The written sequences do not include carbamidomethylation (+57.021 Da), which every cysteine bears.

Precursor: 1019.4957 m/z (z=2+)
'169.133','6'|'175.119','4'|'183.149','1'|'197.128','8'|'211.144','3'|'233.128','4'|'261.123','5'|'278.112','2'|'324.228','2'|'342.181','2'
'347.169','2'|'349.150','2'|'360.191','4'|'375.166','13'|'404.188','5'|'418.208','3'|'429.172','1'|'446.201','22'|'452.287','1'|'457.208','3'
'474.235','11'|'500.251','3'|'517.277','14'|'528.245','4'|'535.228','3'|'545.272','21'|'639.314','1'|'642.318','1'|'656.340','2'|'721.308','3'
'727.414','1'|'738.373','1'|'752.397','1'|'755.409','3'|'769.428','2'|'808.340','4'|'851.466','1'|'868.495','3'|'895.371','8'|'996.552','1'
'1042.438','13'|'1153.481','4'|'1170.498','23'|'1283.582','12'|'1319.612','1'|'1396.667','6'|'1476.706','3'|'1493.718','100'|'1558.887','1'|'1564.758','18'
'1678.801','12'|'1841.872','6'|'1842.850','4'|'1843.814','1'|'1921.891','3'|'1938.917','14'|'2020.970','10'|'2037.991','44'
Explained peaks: 175.119 (y_1+), 347.169 (y_3+), 404.188 (y_4+), 535.228 (y_5+), 721.308 (y_6+), 808.340 (y_7+), 895.371 (y_8+), 1042.438 (y_9+), 1170.498 (y_10+), 1283.582 (y_11+), 1396.667 (y_12+), 1493.718 (y_13+), 1564.758 (y_14+), 1678.801 (y_15+), 1841.872 (y_16+), 1938.917 (y_17+), 197.128 (b_2+), 360.191 (b_3+), 474.235 (b_4+), 545.272 (b_5+), 755.409 (b_7+), 868.495 (b_8+), 996.552 (b_9+), 1153.481 (y_10-NH3+), 1476.706 (y_13-NH3+), 1921.891 (y_17-NH3+), 342.181 (b_3-H2O+), 457.208 (b_4-NH3+), 528.245 (b_5-NH3+), 851.466 (b_8-NH3+), 169.133 (a_2+), 517.277 (a_5+), 727.414 (a_7+), 2037.991 (precursor+), 183.149 (int(PL-CO)), 211.144 (int(PL)), 233.128 (int(PY-CO)), 261.123 (int(PY)), 278.112 (int(YN)), 324.228 (int(PLI)), 349.150 (int(YNA)), 375.166 (int(PYN)), 446.201 (int(PYNA)), 452.287 (int(PLIQ)), 656.340 (int(PYNAPL))
Sequence: VPYNAPLIQFSSWMGGDR, probability 0.99
Mods: none
Elemental formula: C93H136N24O26S
Calculated monoisotopic mass: 2036.9778 Da
Explained intensity: 93%
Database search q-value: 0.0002
Observed mass: 2036.977 Da
Order not fixed by the main ion series: G16-D17

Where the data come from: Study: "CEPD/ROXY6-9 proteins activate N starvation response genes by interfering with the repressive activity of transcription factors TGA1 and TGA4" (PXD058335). Sample: Arabidopsis thaliana. The sample: strain: Col-0; material: root; treatment: biotin 150 µM, 1 h; extract: streptavidin pull-down of biotinylated proteins. The proteins were cleaved with trypsin. The mass spectrometer used for acquisition was Q Exactive HF. Fragment m/z values are singly charged equivalents where a charge could be assigned, and as recorded otherwise.